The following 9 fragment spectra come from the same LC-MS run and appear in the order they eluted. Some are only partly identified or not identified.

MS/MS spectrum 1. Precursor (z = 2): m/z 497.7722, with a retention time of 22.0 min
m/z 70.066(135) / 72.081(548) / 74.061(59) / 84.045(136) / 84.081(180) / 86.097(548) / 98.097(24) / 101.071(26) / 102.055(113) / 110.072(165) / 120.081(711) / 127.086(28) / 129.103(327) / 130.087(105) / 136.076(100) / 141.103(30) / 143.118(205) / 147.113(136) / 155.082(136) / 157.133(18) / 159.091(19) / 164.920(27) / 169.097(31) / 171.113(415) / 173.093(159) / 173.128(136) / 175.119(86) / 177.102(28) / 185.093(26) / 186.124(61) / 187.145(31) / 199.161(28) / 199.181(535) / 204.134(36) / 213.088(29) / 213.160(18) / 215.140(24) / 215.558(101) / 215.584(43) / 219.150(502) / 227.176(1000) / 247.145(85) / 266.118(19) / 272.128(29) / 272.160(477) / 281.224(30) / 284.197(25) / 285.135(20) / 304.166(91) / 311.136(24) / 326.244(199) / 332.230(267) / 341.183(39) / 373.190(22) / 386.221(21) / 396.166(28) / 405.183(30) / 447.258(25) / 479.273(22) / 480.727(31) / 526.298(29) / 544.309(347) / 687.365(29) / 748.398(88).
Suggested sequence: FVGFPDK[Carbamidomethyl]K [0.75]
Marked peaks:
m/z 70.066(135) "imm(P)" / 72.081(548) "imm(V)" / 74.061(59) "n/a" / 84.045(136) "n/a" / 84.081(180) "imm(K-NH3)" / 86.097(548) "n/a" / 98.097(24) "n/a" / 101.071(26) "n/a" / 102.055(113) "n/a" / 110.072(165) "n/a" / 120.081(711) "imm(F)" / 127.086(28) "n/a" / 129.103(327) "y1-H2O+" / 130.087(105) "y1-NH3+" / 136.076(100) "n/a" / 141.103(30) "n/a" / 143.118(205) "n/a" / 147.113(136) "y1+" / 155.082(136) "n/a" / 157.133(18) "n/a" / 159.091(19) "n/a" / 164.920(27) "n/a" / 169.097(31) "n/a" / 171.113(415) "n/a" / 173.093(159) "n/a" / 173.128(136) "n/a" / 175.119(86) "n/a" / 177.102(28) "n/a" / 185.093(26) "n/a" / 186.124(61) "n/a" / 187.145(31) "n/a" / 199.161(28) "n/a" / 199.181(535) "n/a" / 204.134(36) "n/a" / 213.088(29) "n/a" / 213.160(18) "n/a" / 215.140(24) "n/a" / 215.558(101) "n/a" / 215.584(43) "n/a" / 219.150(502) "a2+" / 227.176(1000) "n/a" / 247.145(85) "b2+" / 266.118(19) "n/a" / 272.128(29) "n/a" / 272.160(477) "n/a" / 281.224(30) "n/a" / 284.197(25) "n/a" / 285.135(20) "n/a" / 304.166(91) "b3+" / 311.136(24) "n/a" / 326.244(199) "n/a" / 332.230(267) "y2+" / 341.183(39) "n/a" / 373.190(22) "n/a" / 386.221(21) "n/a" / 396.166(28) "n/a" / 405.183(30) "n/a" / 447.258(25) "y3+" / 479.273(22) "n/a" / 480.727(31) "n/a" / 526.298(29) "y4-H2O+" / 544.309(347) "y4+" / 687.365(29) "n/a" / 748.398(88) "y6+".

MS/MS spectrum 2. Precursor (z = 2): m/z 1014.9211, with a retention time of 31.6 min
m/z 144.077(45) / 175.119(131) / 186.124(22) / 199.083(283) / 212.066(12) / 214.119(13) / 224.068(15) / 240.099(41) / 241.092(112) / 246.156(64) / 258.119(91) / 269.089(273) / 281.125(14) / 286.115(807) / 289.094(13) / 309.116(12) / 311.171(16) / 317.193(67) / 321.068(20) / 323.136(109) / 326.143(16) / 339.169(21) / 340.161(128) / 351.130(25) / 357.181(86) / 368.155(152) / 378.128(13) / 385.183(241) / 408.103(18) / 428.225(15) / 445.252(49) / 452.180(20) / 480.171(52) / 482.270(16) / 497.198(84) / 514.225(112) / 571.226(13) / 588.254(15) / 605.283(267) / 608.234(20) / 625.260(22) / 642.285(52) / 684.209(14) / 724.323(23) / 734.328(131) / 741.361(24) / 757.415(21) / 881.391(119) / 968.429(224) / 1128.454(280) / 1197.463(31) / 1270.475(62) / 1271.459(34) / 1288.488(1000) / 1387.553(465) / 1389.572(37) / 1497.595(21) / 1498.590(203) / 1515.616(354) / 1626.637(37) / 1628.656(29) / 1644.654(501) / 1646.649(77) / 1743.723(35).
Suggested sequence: [Carbamidomethyl]-NNVEQVC[Carbamidomethyl]C[Carbamidomethyl]SFEC[Carbamidomethyl]QAAR [0.25]
Marked peaks:
m/z 144.077(45) "a1+" / 175.119(131) "y1+" / 186.124(22) "internal-NV-CO" / 199.083(283) "n/a" / 212.066(12) "n/a" / 214.119(13) "internal-NV" / 224.068(15) "n/a" / 240.099(41) "n/a" / 241.092(112) "n/a" / 246.156(64) "y2+" / 258.119(91) "a2+" / 269.089(273) "b2-NH3+" / 281.125(14) "n/a" / 286.115(807) "b2+" / 289.094(13) "internal-C[Carbamidomethyl]Q" / 309.116(12) "n/a" / 311.171(16) "n/a" / 317.193(67) "y3+" / 321.068(20) "internal-C[Carbamidomethyl]C[Carbamidomethyl]" / 323.136(109) "n/a" / 326.143(16) "n/a" / 339.169(21) "n/a" / 340.161(128) "n/a" / 351.130(25) "n/a" / 357.181(86) "n/a" / 368.155(152) "b3-NH3+" / 378.128(13) "n/a" / 385.183(241) "b3+" / 408.103(18) "internal-C[Carbamidomethyl]C[Carbamidomethyl]S" / 428.225(15) "y4-NH3+" / 445.252(49) "y4+" / 452.180(20) "n/a" / 480.171(52) "n/a" / 482.270(16) "n/a" / 497.198(84) "b4-NH3+" / 514.225(112) "b4+" / 571.226(13) "n/a" / 588.254(15) "y5-NH3+" / 605.283(267) "y5+" / 608.234(20) "n/a" / 625.260(22) "b5-NH3+" / 642.285(52) "b5+" / 684.209(14) "n/a" / 724.323(23) "b6-NH3+" / 734.328(131) "y6+" / 741.361(24) "n/a" / 757.415(21) "n/a" / 881.391(119) "y7+" / 968.429(224) "y8+" / 1128.454(280) "y9+" / 1197.463(31) "n/a" / 1270.475(62) "y10-H2O+" / 1271.459(34) "y10-NH3+" / 1288.488(1000) "y10+" / 1387.553(465) "y11+" / 1389.572(37) "n/a" / 1497.595(21) "y12-H2O+" / 1498.590(203) "y12-NH3+" / 1515.616(354) "y12+" / 1626.637(37) "y13-H2O+" / 1628.656(29) "n/a" / 1644.654(501) "y13+" / 1646.649(77) "n/a" / 1743.723(35) "y14+".

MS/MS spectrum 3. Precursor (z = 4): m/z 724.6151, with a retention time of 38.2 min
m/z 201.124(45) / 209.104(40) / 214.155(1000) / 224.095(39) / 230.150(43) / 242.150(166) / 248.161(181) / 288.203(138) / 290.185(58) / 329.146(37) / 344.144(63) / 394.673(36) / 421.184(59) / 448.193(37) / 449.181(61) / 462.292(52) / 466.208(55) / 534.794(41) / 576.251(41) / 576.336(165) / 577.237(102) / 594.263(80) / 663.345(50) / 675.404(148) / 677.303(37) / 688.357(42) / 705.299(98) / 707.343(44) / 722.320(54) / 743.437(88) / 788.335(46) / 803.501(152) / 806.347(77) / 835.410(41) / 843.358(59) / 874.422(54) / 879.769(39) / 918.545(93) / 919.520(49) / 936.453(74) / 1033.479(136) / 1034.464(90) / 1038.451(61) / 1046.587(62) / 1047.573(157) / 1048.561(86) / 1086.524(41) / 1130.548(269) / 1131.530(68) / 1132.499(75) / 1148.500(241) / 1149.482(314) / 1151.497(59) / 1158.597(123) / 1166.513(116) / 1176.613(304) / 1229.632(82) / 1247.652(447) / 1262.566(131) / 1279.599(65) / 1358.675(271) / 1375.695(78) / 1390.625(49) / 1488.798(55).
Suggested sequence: [Carbamidomethyl]-ALQEAHQQTLDDLQAEEDKVNTLTK [0.70]
Marked peaks:
m/z 201.124(45) "n/a" / 209.104(40) "internal-AH" / 214.155(1000) "a2+" / 224.095(39) "n/a" / 230.150(43) "y2-H2O+" / 242.150(166) "b2+" / 248.161(181) "y2+" / 288.203(138) "n/a" / 290.185(58) "n/a" / 329.146(37) "internal-QEA" / 344.144(63) "internal-LDD" / 394.673(36) "n/a" / 421.184(59) "n/a" / 448.193(37) "n/a" / 449.181(61) "n/a" / 462.292(52) "y4+" / 466.208(55) "internal-QEAH" / 534.794(41) "n/a" / 576.251(41) "n/a" / 576.336(165) "y5+" / 577.237(102) "n/a" / 594.263(80) "n/a" / 663.345(50) "n/a" / 675.404(148) "y6+" / 677.303(37) "n/a" / 688.357(42) "y12++" / 705.299(98) "n/a" / 707.343(44) "b6+" / 722.320(54) "n/a" / 743.437(88) "n/a" / 788.335(46) "n/a" / 803.501(152) "y7+" / 806.347(77) "n/a" / 835.410(41) "b7+" / 843.358(59) "n/a" / 874.422(54) "n/a" / 879.769(39) "n/a" / 918.545(93) "n/a" / 919.520(49) "n/a" / 936.453(74) "n/a" / 1033.479(136) "n/a" / 1034.464(90) "n/a" / 1038.451(61) "b18-NH3++" / 1046.587(62) "n/a" / 1047.573(157) "y9+" / 1048.561(86) "n/a" / 1086.524(41) "n/a" / 1130.548(269) "n/a" / 1131.530(68) "n/a" / 1132.499(75) "n/a" / 1148.500(241) "n/a" / 1149.482(314) "n/a" / 1151.497(59) "n/a" / 1158.597(123) "y10-H2O+" / 1166.513(116) "n/a" / 1176.613(304) "y10+" / 1229.632(82) "y11-H2O+" / 1247.652(447) "y11+" / 1262.566(131) "n/a" / 1279.599(65) "n/a" / 1358.675(271) "y12-NH3+" / 1375.695(78) "y12+" / 1390.625(49) "b12-NH3+" / 1488.798(55) "y13+".

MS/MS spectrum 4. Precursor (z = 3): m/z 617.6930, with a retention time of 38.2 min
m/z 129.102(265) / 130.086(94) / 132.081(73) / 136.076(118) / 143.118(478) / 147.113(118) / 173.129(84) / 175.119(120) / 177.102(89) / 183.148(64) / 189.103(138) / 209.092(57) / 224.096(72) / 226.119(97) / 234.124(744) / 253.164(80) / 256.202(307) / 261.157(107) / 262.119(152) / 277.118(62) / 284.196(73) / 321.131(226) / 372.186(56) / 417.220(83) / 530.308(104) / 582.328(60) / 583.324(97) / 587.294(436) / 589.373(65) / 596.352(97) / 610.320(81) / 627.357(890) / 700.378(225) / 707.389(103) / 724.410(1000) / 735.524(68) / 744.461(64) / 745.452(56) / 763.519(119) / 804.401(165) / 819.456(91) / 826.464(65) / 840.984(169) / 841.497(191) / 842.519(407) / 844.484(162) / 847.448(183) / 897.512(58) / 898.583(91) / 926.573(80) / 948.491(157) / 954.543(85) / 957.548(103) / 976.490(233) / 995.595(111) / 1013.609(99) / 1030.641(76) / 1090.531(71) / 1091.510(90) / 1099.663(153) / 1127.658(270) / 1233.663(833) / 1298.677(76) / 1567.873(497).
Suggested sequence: [Carbamidomethyl]-ILIRPLYSNPPLNGAR [0.80]
Marked peaks:
m/z 129.102(265) "n/a" / 130.086(94) "n/a" / 132.081(73) "n/a" / 136.076(118) "imm(Y)" / 143.118(478) "a1+" / 147.113(118) "n/a" / 173.129(84) "n/a" / 175.119(120) "y1+" / 177.102(89) "n/a" / 183.148(64) "n/a" / 189.103(138) "n/a" / 209.092(57) "n/a" / 224.096(72) "n/a" / 226.119(97) "n/a" / 234.124(744) "n/a" / 253.164(80) "n/a" / 256.202(307) "a2+" / 261.157(107) "n/a" / 262.119(152) "n/a" / 277.118(62) "n/a" / 284.196(73) "b2+" / 321.131(226) "n/a" / 372.186(56) "n/a" / 417.220(83) "y4+" / 530.308(104) "y5+" / 582.328(60) "n/a" / 583.324(97) "n/a" / 587.294(436) "n/a" / 589.373(65) "n/a" / 596.352(97) "n/a" / 610.320(81) "y6-NH3+" / 627.357(890) "y6+" / 700.378(225) "n/a" / 707.389(103) "y7-NH3+" / 724.410(1000) "y7+" / 735.524(68) "a6+" / 744.461(64) "n/a" / 745.452(56) "n/a" / 763.519(119) "b6+" / 804.401(165) "n/a" / 819.456(91) "n/a" / 826.464(65) "n/a" / 840.984(169) "y15++" / 841.497(191) "n/a" / 842.519(407) "n/a" / 844.484(162) "n/a" / 847.448(183) "n/a" / 897.512(58) "n/a" / 898.583(91) "a7+" / 926.573(80) "b7+" / 948.491(157) "n/a" / 954.543(85) "n/a" / 957.548(103) "n/a" / 976.490(233) "n/a" / 995.595(111) "b8-H2O+" / 1013.609(99) "b8+" / 1030.641(76) "n/a" / 1090.531(71) "n/a" / 1091.510(90) "n/a" / 1099.663(153) "a9+" / 1127.658(270) "b9+" / 1233.663(833) "n/a" / 1298.677(76) "y12+" / 1567.873(497) "y14+".

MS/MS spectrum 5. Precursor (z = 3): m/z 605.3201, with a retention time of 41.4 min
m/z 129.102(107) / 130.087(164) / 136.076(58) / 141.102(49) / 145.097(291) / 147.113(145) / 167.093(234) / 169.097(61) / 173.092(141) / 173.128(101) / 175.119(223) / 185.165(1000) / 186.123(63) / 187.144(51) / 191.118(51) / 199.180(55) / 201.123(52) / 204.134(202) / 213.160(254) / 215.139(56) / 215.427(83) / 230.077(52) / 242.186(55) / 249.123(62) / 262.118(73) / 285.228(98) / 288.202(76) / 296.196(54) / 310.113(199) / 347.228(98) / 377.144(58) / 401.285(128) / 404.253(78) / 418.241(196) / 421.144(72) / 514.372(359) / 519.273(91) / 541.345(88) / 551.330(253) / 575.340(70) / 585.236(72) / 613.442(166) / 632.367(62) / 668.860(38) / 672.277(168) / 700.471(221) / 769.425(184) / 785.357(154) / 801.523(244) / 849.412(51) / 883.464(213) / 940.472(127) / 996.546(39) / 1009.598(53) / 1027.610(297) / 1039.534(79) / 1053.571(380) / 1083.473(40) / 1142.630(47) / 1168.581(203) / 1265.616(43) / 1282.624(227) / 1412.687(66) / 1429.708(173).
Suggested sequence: VITAFNDGLNH[Carbamidomethyl]LDSLK [0.50] or VITAFNDGLNHLD[Carbamidomethyl]SLK [0.20]
The peaks do not settle the modification site.
Marked peaks, assuming the first:
m/z 129.102(107) "y1-H2O+" / 130.087(164) "y1-NH3+" / 136.076(58) "n/a" / 141.102(49) "n/a" / 145.097(291) "n/a" / 147.113(145) "y1+" / 167.093(234) "n/a" / 169.097(61) "n/a" / 173.092(141) "n/a" / 173.128(101) "n/a" / 175.119(223) "n/a" / 185.165(1000) "a2+" / 186.123(63) "n/a" / 187.144(51) "n/a" / 191.118(51) "n/a" / 199.180(55) "n/a" / 201.123(52) "n/a" / 204.134(202) "n/a" / 213.160(254) "b2+" / 215.139(56) "n/a" / 215.427(83) "n/a" / 230.077(52) "n/a" / 242.186(55) "y2-H2O+" / 249.123(62) "n/a" / 262.118(73) "n/a" / 285.228(98) "n/a" / 288.202(76) "n/a" / 296.196(54) "b3-H2O+" / 310.113(199) "n/a" / 347.228(98) "y3+" / 377.144(58) "internal-FND" / 401.285(128) "n/a" / 404.253(78) "n/a" / 418.241(196) "n/a" / 421.144(72) "n/a" / 514.372(359) "n/a" / 519.273(91) "n/a" / 541.345(88) "n/a" / 551.330(253) "n/a" / 575.340(70) "y5+" / 585.236(72) "n/a" / 613.442(166) "n/a" / 632.367(62) "n/a" / 668.860(38) "n/a" / 672.277(168) "n/a" / 700.471(221) "n/a" / 769.425(184) "y6+" / 785.357(154) "n/a" / 801.523(244) "n/a" / 849.412(51) "n/a" / 883.464(213) "y7+" / 940.472(127) "n/a" / 996.546(39) "y8+" / 1009.598(53) "n/a" / 1027.610(297) "n/a" / 1039.534(79) "n/a" / 1053.571(380) "y9+" / 1083.473(40) "n/a" / 1142.630(47) "n/a" / 1168.581(203) "n/a" / 1265.616(43) "y11-NH3+" / 1282.624(227) "y11+" / 1412.687(66) "y12-NH3+" / 1429.708(173) "y12+".

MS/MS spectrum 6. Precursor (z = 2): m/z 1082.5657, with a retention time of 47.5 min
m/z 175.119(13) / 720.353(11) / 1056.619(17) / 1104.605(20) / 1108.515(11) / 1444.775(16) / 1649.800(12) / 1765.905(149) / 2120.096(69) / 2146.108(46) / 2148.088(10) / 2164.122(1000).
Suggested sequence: AVLDVAETGTEAAAATGVIGGIR and a sodium ion in place of a proton (+21.982 Da), position not fixed by the fragments [0.40]
Marked peaks:
m/z 175.119(13) "y1+" / 720.353(11) "b7+" / 1056.619(17) "y12+" / 1104.605(20) "n/a" / 1108.515(11) "b11+" / 1444.775(16) "y16+" / 1649.800(12) "b18+" / 1765.905(149) "y19+" / 2120.096(69) "n/a" / 2146.108(46) "n/a" / 2148.088(10) "n/a" / 2164.122(1000) "prec+".

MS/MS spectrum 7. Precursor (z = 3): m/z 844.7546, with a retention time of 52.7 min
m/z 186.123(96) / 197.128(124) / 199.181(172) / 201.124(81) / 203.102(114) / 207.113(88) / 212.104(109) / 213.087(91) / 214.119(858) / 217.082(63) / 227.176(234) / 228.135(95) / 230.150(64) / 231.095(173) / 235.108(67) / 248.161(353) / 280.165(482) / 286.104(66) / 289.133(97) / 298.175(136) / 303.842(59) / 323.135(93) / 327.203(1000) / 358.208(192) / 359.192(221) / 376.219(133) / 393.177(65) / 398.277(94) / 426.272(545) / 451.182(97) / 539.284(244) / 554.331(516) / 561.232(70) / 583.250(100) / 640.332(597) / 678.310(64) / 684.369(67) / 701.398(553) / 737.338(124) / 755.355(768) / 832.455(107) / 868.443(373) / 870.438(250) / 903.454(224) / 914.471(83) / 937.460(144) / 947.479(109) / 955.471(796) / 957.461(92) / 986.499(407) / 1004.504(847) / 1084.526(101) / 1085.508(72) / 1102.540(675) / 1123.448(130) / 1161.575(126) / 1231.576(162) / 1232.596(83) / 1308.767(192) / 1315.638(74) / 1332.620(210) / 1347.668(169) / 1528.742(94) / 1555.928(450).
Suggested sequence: [Carbamidomethyl]-VGLVQFSDTPVTEFSLDTYQTK [0.75]
Marked peaks:
m/z 186.123(96) "a2+" / 197.128(124) "internal-PV" / 199.181(172) "n/a" / 201.124(81) "internal-VT" / 203.102(114) "n/a" / 207.113(88) "internal-FS-CO" / 212.104(109) "n/a" / 213.087(91) "n/a" / 214.119(858) "b2+" / 217.082(63) "internal-DT" / 227.176(234) "n/a" / 228.135(95) "internal-VQ" / 230.150(64) "y2-H2O+" / 231.095(173) "n/a" / 235.108(67) "internal-FS" / 248.161(353) "y2+" / 280.165(482) "internal-TPV-H2O" / 286.104(66) "n/a" / 289.133(97) "n/a" / 298.175(136) "internal-TPV" / 303.842(59) "n/a" / 323.135(93) "n/a" / 327.203(1000) "b3+" / 358.208(192) "y3-H2O+" / 359.192(221) "y3-NH3+" / 376.219(133) "y3+" / 393.177(65) "internal-TYQ" / 398.277(94) "a4+" / 426.272(545) "b4+" / 451.182(97) "internal-FSDT" / 539.284(244) "y4+" / 554.331(516) "b5+" / 561.232(70) "n/a" / 583.250(100) "n/a" / 640.332(597) "y5+" / 678.310(64) "n/a" / 684.369(67) "b6-NH3+" / 701.398(553) "b6+" / 737.338(124) "y6-H2O+" / 755.355(768) "y6+" / 832.455(107) "n/a" / 868.443(373) "y7+" / 870.438(250) "n/a" / 903.454(224) "b8+" / 914.471(83) "n/a" / 937.460(144) "y8-H2O+" / 947.479(109) "n/a" / 955.471(796) "y8+" / 957.461(92) "n/a" / 986.499(407) "b9-H2O+" / 1004.504(847) "b9+" / 1084.526(101) "b10-NH3+" / 1085.508(72) "y9-NH3+" / 1102.540(675) "y9+" / 1123.448(130) "n/a" / 1161.575(126) "n/a" / 1231.576(162) "y10+" / 1232.596(83) "n/a" / 1308.767(192) "n/a" / 1315.638(74) "n/a" / 1332.620(210) "y11+" / 1347.668(169) "n/a" / 1528.742(94) "y13+" / 1555.928(450) "n/a".

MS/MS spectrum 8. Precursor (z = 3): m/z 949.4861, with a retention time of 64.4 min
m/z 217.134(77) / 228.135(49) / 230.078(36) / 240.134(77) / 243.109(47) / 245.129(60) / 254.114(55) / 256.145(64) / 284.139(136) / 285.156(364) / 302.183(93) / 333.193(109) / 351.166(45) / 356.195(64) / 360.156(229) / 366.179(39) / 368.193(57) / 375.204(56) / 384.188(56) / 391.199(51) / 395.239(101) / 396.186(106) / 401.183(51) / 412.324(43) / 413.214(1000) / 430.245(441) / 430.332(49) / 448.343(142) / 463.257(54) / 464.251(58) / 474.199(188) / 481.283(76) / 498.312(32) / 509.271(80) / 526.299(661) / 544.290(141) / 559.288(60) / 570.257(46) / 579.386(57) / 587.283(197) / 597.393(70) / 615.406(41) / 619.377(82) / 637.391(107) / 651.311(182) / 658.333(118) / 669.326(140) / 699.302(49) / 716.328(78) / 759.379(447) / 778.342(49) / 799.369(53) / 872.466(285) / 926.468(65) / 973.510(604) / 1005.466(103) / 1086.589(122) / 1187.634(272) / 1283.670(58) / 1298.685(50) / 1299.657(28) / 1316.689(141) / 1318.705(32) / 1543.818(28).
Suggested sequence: [Carbamidomethyl]-LNQLPSSFPFDNLETLTLTNNPWK [0.75]
Marked peaks:
m/z 217.134(77) "internal-FP-CO" / 228.135(49) "internal-NL" / 230.078(36) "internal-DN" / 240.134(77) "n/a" / 243.109(47) "internal-NQ" / 245.129(60) "internal-FP" / 254.114(55) "n/a" / 256.145(64) "internal-PW-CO" / 284.139(136) "internal-PW" / 285.156(364) "b2+" / 302.183(93) "n/a" / 333.193(109) "y2+" / 351.166(45) "n/a" / 356.195(64) "internal-NQL" / 360.156(229) "internal-PFD" / 366.179(39) "n/a" / 368.193(57) "n/a" / 375.204(56) "n/a" / 384.188(56) "n/a" / 391.199(51) "n/a" / 395.239(101) "n/a" / 396.186(106) "b3-NH3+" / 401.183(51) "n/a" / 412.324(43) "n/a" / 413.214(1000) "b3+" / 430.245(441) "y3+" / 430.332(49) "n/a" / 448.343(142) "n/a" / 463.257(54) "n/a" / 464.251(58) "n/a" / 474.199(188) "internal-PFDN" / 481.283(76) "n/a" / 498.312(32) "n/a" / 509.271(80) "b4-NH3+" / 526.299(661) "b4+" / 544.290(141) "y4+" / 559.288(60) "n/a" / 570.257(46) "n/a" / 579.386(57) "n/a" / 587.283(197) "internal-PFDNL" / 597.393(70) "n/a" / 615.406(41) "n/a" / 619.377(82) "n/a" / 637.391(107) "n/a" / 651.311(182) "n/a" / 658.333(118) "y5+" / 669.326(140) "n/a" / 699.302(49) "n/a" / 716.328(78) "internal-PFDNLE" / 759.379(447) "y6+" / 778.342(49) "n/a" / 799.369(53) "n/a" / 872.466(285) "y7+" / 926.468(65) "b8-H2O+" / 973.510(604) "y8+" / 1005.466(103) "n/a" / 1086.589(122) "y9+" / 1187.634(272) "y10+" / 1283.670(58) "n/a" / 1298.685(50) "y11-H2O+" / 1299.657(28) "y11-NH3+" / 1316.689(141) "y11+" / 1318.705(32) "n/a" / 1543.818(28) "y13+".

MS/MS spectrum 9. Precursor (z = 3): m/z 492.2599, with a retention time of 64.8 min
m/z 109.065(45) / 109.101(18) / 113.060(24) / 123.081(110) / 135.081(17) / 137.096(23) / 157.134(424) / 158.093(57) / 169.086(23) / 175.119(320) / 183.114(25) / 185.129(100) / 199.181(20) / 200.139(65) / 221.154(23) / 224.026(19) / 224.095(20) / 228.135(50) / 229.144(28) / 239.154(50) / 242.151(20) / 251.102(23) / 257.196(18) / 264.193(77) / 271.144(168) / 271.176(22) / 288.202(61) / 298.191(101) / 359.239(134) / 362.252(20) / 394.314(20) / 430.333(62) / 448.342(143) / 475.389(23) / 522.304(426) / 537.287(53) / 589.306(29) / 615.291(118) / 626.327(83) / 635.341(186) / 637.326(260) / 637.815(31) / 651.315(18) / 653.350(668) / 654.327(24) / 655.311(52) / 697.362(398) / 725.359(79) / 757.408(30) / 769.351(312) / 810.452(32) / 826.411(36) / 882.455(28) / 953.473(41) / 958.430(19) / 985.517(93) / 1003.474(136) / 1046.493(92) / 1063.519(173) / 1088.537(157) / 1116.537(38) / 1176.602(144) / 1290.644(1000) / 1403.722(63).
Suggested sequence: no peptide assigned

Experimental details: Sample from Mus musculus. The study asks whether intra-articular senolytic treatment (UBX0101, a p53/MDM2 interaction inhibitor) changes oxidative post-translational modifications (advanced glycation and lipoxidation end products) and protein abundance in knee joint cartilage of young and aged mice with surgically induced osteoarthritis. Young (10 week) and aged (19 month) male mice received anterior cruciate ligament transection and then vehicle or UBX0101 injections, and cartilage proteins were analysed by label-free proteomics. The sample: strain: C57BL/6; material: knee joint cartilage; health: osteoarthritis (anterior cruciate ligament transection). The digest was prepared with trypsin. The instrument in this experiment was Q Exactive HF.